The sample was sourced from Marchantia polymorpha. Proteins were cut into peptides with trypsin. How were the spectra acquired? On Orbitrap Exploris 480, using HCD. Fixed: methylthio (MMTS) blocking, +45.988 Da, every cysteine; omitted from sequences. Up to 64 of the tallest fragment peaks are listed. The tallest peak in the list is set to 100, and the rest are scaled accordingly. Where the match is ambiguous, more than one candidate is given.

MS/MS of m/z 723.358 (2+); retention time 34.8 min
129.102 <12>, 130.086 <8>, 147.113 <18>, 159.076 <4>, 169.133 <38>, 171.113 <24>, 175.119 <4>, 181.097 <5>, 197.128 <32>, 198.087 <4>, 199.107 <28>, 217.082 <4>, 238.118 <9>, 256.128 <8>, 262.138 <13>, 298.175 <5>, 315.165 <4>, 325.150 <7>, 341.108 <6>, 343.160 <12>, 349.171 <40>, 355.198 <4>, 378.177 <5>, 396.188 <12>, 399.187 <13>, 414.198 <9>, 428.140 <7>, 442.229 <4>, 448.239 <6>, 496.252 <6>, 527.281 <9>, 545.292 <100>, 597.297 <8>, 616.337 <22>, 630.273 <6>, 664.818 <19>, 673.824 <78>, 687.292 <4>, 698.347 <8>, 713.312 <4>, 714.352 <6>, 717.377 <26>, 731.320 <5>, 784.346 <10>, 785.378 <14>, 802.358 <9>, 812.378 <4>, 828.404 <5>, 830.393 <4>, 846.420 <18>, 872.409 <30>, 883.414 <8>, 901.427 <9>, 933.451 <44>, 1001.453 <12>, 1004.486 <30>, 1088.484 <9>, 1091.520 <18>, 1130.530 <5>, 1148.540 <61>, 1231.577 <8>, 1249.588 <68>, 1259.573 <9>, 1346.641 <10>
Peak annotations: 545.292: y5, 673.824: y14 2+, 1249.588: y13, 1148.540: y12, 933.451: y9, 349.171: y3, 169.133: a2, 197.128: b2, 1004.486: y10, 199.107: int. PT, 717.377: y7, 171.113: int. PT-CO, 664.818: y14-H2O 2+, 147.113: y1, 846.420: y8, 1091.520: y11, 262.138: y2, 399.187: int. ETAP, 343.160: int. PTGS, 129.102: y1-H2O, 1346.641: y14, 238.118: int. PTG-H2O, 901.427: b10, 414.198: int. PTGSA, 527.281: y5-H2O, 256.128: int. PTG, 130.086: y1-NH3, 1231.577: y13-H2O, 883.414: b10-H2O, 714.352: precursor-H2O 2+, 448.239: y4, 298.175: b3, 1130.530: y12-H2O, 828.404: y8-H2O, 181.097: int. PT-H2O, 159.076: int. TG, 812.378: b9-H2O, 830.393: b9, 442.229: b5, 217.082: int. SE, 355.198: b4
Call: VPTGSASETAPVSDK
Match confidence: secure, 99%
Modified residues: none | Chemical formula: C60H100N16O25 | Bonds covered: 14 of 14 | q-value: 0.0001 | Residues whose order the peaks leave open: none